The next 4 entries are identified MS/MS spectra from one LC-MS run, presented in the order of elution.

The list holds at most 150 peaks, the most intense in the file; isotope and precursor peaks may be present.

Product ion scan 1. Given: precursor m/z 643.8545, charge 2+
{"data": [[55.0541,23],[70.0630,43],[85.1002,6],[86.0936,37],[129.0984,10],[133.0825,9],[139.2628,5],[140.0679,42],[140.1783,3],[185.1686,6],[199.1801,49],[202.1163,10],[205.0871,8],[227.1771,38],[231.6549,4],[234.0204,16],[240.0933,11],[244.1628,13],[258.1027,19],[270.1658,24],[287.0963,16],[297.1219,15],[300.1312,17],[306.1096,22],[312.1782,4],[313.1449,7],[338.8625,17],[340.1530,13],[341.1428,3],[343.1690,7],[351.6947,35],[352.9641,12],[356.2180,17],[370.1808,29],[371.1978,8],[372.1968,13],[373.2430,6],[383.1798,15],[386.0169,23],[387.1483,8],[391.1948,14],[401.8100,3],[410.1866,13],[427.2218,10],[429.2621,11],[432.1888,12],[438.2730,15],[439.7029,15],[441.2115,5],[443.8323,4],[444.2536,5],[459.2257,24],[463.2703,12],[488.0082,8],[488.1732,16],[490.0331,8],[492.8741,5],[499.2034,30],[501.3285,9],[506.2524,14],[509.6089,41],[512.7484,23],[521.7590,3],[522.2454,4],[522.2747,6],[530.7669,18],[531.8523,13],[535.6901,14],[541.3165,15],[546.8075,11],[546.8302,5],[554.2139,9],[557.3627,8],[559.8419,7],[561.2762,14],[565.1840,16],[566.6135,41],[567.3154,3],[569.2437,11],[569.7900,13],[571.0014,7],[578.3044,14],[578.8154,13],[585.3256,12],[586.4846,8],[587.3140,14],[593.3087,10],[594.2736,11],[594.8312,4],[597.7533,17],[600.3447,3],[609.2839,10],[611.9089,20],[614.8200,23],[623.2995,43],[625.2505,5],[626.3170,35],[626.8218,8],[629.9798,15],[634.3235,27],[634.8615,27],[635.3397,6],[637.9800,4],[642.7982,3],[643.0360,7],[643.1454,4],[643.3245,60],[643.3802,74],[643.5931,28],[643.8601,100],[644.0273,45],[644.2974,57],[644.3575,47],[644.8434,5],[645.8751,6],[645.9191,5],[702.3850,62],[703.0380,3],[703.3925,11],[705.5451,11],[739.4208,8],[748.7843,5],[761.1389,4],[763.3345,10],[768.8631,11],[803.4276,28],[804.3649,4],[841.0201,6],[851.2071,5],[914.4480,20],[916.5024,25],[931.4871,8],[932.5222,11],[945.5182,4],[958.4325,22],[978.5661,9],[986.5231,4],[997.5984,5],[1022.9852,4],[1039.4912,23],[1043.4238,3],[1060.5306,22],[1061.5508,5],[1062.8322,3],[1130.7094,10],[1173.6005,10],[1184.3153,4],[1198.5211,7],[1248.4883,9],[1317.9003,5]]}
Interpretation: ILEQTPLTM[Oxidation]PK
Assignment confidence: 99%
Modified residues: oxidation on M9 | Neutral mass: 1285.694 Da
Marked peaks: 70.0630 [imm P], 86.0936 [imm L/I], 199.1801 [a2], 227.1771 [b2], 244.1628 [y2], 351.6947 [y6^2+], 356.2180 [b3], 391.1948 [y3], 459.2257 [internal PLTM[Oxidation]], 521.7590 [y9-H2O^2+], 522.2454 [y9-NH3^2+], 530.7669 [y9^2+], 567.3154 [b5-H2O], 578.3044 [y10-H2O^2+], 585.3256 [b5], 587.3140 [y10^2+], 634.8615 [precursor-H2O^2+], 635.3397 [precursor-NH3^2+], 702.3850 [y6], 703.3925 [y6 13C], 803.4276 [y7], 914.4480 [y8-NH3], 931.4871 [y8], 1060.5306 [y9], 1173.6005 [y10]

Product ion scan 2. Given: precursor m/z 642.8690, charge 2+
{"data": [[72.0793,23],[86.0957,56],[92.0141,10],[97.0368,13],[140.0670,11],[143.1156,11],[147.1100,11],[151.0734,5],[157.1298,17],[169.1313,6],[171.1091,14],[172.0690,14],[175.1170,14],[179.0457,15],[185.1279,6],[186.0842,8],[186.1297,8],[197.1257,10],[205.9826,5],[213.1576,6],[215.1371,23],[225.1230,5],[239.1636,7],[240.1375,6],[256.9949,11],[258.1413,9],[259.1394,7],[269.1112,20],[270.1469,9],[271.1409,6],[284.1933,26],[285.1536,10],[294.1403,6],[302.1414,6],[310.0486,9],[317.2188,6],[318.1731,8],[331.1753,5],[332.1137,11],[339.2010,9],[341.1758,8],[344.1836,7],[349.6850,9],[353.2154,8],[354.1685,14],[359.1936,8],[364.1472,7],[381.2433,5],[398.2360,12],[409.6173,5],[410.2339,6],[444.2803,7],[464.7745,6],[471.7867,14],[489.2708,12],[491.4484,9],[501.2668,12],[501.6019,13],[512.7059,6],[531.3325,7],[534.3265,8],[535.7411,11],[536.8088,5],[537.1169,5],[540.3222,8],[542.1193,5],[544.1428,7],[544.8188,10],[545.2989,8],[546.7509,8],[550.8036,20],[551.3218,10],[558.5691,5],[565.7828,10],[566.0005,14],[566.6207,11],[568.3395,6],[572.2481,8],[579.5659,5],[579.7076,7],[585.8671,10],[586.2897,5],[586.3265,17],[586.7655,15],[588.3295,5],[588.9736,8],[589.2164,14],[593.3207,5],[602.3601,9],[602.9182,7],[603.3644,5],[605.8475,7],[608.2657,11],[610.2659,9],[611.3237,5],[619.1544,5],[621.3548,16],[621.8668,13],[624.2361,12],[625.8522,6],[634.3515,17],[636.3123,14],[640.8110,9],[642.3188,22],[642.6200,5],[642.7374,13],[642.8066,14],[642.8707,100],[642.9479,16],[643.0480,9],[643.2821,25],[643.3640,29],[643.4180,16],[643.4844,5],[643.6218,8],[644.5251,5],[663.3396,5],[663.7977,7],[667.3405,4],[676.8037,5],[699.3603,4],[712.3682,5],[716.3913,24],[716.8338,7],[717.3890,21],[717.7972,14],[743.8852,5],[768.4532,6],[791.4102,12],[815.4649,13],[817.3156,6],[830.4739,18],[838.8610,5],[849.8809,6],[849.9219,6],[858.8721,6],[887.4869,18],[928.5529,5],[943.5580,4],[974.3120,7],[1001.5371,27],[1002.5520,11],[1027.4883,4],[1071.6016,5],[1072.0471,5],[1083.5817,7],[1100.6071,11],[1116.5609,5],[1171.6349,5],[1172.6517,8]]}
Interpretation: IAVNGLDLNTVR
Assignment confidence: 99%
Modified residues: none | Neutral mass: 1283.723 Da
Marked peaks: 72.0793 [imm V], 86.0957 [imm L/I], 157.1298 [a2], 175.1170 [y1], 185.1279 [b2], 284.1933 [b3], 285.1536 [internal AVN], 359.1936 [y6^2+], 398.2360 [b4], 489.2708 [y4], 501.2668 [y9^2+], 550.8036 [y10^2+], 551.3218 [b6-NH3], 568.3395 [b6], 586.3265 [y11^2+], 602.3601 [y5], 603.3644 [y5 13C], 634.3515 [precursor-NH3^2+], 699.3603 [y6-H2O], 830.4739 [y7], 887.4869 [y8], 1001.5371 [y9], 1083.5817 [y10-NH3], 1100.6071 [y10], 1171.6349 [y11]

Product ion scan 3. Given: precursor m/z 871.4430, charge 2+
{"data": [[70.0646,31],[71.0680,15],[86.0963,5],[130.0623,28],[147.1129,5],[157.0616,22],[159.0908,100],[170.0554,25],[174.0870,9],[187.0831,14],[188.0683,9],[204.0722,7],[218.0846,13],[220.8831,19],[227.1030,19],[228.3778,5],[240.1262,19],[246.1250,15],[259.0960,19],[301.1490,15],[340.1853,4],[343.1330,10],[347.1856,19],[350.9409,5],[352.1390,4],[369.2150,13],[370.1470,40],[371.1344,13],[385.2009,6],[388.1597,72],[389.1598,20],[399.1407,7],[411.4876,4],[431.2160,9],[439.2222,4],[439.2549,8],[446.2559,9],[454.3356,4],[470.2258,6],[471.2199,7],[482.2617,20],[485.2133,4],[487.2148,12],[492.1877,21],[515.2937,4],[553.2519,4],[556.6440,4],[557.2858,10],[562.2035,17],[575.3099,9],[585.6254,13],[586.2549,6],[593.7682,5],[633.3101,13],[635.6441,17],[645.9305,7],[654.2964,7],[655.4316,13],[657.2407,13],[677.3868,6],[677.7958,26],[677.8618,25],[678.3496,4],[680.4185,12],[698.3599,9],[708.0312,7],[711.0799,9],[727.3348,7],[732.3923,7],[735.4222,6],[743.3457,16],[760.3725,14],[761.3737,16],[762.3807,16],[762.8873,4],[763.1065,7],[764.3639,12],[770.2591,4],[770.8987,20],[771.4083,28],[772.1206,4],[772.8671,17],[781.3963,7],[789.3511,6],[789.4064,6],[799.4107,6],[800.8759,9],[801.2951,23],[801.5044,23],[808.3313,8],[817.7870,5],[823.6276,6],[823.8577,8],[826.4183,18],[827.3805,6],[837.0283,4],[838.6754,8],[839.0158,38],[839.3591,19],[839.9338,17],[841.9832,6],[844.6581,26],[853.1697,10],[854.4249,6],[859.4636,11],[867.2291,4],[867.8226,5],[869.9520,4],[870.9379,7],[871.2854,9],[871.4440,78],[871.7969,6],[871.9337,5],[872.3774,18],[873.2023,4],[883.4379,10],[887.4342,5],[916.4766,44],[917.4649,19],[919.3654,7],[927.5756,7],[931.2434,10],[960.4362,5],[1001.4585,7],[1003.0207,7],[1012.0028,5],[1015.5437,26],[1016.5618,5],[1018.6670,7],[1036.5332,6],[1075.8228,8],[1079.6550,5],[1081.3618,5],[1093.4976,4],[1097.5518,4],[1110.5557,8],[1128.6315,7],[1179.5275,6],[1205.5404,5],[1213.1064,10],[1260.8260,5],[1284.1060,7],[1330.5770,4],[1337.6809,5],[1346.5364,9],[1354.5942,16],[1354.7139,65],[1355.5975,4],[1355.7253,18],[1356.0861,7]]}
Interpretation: NSWPELVGVQGEVAEK
Assignment confidence: 99%
Modified residues: none | Neutral mass: 1740.871 Da
Marked peaks: 70.0646 [imm P], 86.0963 [imm L/I], 147.1129 [y1], 159.0908 [imm W], 174.0870 [a2], 340.1853 [internal PEL], 347.1856 [y3], 370.1470 [b3-H2O], 371.1344 [b3-NH3], 388.1597 [b3], 389.1598 [b3 13C], 439.2549 [internal PELV], 446.2559 [y4], 485.2133 [b4], 557.2858 [y5-H2O], 575.3099 [y5], 677.8618 [y13^2+], 727.3348 [b6], 743.3457 [y7-NH3], 760.3725 [y7], 762.3807 [y14-NH3^2+], 762.8873 [y14-NH3^2+ 13C], 770.8987 [y14^2+], 826.4183 [b7], 859.4636 [y8], 871.4440 [precursor^2+], 883.4379 [b8], 916.4766 [y9], 1015.5437 [y10], 1110.5557 [b10], 1128.6315 [y11], 1337.6809 [y13-NH3], 1354.7139 [y13], 1355.7253 [y13 13C]

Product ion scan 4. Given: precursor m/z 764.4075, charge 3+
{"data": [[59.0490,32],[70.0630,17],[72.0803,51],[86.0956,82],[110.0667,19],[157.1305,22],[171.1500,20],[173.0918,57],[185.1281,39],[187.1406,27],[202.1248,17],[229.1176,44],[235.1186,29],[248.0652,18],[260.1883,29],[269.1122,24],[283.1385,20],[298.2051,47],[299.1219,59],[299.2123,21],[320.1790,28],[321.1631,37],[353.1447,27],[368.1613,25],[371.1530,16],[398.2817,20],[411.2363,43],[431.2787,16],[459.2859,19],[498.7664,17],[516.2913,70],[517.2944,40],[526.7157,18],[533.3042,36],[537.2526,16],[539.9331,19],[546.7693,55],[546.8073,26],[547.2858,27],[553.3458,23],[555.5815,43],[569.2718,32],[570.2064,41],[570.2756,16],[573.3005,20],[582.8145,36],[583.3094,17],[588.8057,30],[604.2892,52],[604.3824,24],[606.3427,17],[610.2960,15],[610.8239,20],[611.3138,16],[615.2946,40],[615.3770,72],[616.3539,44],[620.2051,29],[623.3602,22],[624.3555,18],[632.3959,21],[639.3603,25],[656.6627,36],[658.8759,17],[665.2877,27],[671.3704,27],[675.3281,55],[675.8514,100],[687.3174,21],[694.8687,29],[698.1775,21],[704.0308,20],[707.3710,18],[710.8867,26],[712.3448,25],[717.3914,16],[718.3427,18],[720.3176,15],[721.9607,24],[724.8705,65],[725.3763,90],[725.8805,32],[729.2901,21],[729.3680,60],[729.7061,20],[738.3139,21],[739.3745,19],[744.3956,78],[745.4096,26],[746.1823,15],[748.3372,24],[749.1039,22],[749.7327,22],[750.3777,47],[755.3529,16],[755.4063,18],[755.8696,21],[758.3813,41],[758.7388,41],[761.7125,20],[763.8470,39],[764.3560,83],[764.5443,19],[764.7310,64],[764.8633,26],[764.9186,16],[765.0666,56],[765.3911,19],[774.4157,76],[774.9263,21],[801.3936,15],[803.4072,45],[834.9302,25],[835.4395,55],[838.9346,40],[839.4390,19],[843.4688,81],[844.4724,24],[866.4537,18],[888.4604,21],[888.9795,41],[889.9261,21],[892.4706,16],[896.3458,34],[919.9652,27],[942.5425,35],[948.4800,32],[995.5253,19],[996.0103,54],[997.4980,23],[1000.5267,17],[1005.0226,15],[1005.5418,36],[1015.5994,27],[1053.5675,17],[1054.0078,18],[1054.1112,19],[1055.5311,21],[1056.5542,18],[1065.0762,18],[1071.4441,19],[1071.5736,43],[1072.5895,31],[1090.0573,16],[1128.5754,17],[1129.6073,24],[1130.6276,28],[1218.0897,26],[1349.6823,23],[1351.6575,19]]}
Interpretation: KFPHIPGTDVAGEVVEVGQGVR
Assignment confidence: 90%
Modified residues: none | Neutral mass: 2290.201 Da
Marked peaks: 70.0630 [imm P], 72.0803 [imm V], 86.0956 [imm L/I], 371.1530 [internal PGTD], 516.2913 [y5], 517.2944 [y5 13C], 573.3005 [b11-H2O^2+], 606.3427 [b5-NH3], 610.8239 [b12^2+], 623.3602 [b5], 707.3710 [y14^2+], 724.8705 [b14^2+], 725.3763 [b14^2+ 13C], 725.8805 [b14^2+ 13C2], 744.3956 [y7], 758.7388 [precursor-NH3^3+], 774.4157 [b15^2+], 834.9302 [y17^2+], 838.9346 [b16^2+], 839.4390 [b16^2+ 13C], 843.4688 [y8], 844.4724 [y8 13C], 888.4604 [b17^2+], 942.5425 [y9], 1000.5267 [b20-H2O^2+], 1053.5675 [y10-H2O], 1071.5736 [y10], 1349.6823 [b13]

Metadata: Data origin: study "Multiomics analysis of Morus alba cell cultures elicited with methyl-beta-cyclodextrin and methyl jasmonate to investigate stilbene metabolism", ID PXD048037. The biological source of the sample is Morus alba. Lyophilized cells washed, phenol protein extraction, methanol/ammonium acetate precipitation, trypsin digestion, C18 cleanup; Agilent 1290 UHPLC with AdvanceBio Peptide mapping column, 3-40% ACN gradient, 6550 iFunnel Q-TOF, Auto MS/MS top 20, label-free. Sample details: material: suspension culture cells; extract: total protein, phenol extraction, tryptic digest. Peptides were produced with trypsin as the protease. How were the spectra acquired? On 6550 iFunnel Q-TOF LC/MS, using CID.